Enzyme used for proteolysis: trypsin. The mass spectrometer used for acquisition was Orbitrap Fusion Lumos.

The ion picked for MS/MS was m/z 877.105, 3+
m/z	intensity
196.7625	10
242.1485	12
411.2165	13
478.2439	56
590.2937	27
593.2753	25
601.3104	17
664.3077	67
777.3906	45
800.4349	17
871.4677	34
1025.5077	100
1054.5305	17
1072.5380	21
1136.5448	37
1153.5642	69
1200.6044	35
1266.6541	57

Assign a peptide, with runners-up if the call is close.
KQFGEPLASNQYLQFTLADMATR
Probability correct: 99%
Other possibilities: none

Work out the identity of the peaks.
- 242.1485: internal LQ
- 478.2439: y4
- 590.2937: b5
- 593.2753: y5
- 664.3077: y6
- 777.3906: y7
- 800.4349: b7
- 871.4677: b8
- 1025.5077: y9
- 1054.5305: b10-18
- 1072.5380: b10
- 1136.5448: y10-17
- 1153.5642: y10
- 1200.6044: b11
- 1266.6541: y11

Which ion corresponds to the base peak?
The signal at m/z 1025.5077 corresponds to y9, namely the last 9 residues (FTLADMATR), charge 1+.